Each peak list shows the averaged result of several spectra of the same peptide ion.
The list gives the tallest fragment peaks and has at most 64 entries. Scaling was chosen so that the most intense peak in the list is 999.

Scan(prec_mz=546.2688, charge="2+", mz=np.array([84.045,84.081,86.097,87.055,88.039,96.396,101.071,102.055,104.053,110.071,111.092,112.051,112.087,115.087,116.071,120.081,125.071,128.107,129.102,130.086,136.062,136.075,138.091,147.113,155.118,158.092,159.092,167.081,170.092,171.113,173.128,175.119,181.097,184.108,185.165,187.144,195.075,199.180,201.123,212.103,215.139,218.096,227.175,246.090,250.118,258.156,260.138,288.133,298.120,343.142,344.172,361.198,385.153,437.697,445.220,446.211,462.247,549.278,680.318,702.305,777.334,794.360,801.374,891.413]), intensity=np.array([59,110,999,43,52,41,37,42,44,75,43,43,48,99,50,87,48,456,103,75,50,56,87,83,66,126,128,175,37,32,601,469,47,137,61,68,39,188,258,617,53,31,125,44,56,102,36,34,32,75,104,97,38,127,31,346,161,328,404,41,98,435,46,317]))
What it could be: {"VTPNMSTWR": 0.99}
Modified residues: none
Elemental formula: C47H74N14O14S
Monoisotopic mass: 1090.5230 Da
Species: Escherichia coli
Fragment matches:
* 87.06 = Imm-N
* 104.05 = Imm-M
* 112.09 = Imm-R-NH3
* 158.09 = y1-NH3
* 159.09 = Imm-W
* 173.13 = a2
* 175.12 = y1
* 184.11 = int(PN-CO)
* 201.12 = b2
* 212.10 = int(PN)
* 218.10 = int(NM-CO)
* 246.09 = int(NM)
* 260.14 = int(TW-CO)
* 288.13 = int(TW)
* 343.14 = int(PNM)
* 344.17 = y2-NH3
* 361.20 = y2
* 437.70 = y7-NH3 2+
* 445.22 = y3-NH3
* 446.21 = y7 2+
* 462.25 = y3
* 549.28 = y4
* 680.32 = y5
* 777.33 = y6-NH3
* 794.36 = y6
* 891.41 = y7

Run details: The analysed material came from Escherichia coli. How were the ions fragmented? By HCD.